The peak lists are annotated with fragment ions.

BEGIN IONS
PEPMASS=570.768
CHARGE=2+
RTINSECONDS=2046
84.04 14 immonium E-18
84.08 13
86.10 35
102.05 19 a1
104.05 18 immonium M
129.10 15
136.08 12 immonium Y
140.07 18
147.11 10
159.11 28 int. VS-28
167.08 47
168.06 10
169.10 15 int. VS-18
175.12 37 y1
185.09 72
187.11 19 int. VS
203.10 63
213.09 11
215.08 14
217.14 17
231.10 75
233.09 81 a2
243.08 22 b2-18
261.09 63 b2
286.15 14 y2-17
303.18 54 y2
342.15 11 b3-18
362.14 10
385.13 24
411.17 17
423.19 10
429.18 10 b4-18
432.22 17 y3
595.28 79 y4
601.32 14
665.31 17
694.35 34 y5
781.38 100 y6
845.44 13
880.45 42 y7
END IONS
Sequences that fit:
  EMVSVYEQR (99%)
Calculated monoisotopic mass: 1139.5281 Da
Bonds covered: 7 of 8
Protein: Ribbon-helix-helix protein CopG domain-containing protein (NITMOv2_1575, A0A0K2GAV9)
Position in protein: 79-87
Residues the ladder does not order: E1-M2

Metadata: Biological source: Nitrospira moscoviensis. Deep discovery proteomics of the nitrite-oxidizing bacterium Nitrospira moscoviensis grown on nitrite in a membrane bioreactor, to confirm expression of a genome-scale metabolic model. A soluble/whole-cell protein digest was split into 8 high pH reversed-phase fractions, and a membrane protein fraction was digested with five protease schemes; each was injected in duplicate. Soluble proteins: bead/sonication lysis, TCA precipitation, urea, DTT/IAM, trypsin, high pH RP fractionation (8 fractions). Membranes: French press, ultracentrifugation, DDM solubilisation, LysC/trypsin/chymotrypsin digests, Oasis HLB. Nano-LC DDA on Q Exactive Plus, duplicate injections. Conditions of this sample: run type: fraction series; strain: M-1; genome: NZ_CP011801.1; material: cells; medium: NOB mineral salts medium with nitrite; setting: membrane bioreactor, steady state; extract: soluble protein fraction, high pH reversed-phase fractionated; fraction: high pH fraction 2. Digestion protease: trypsin.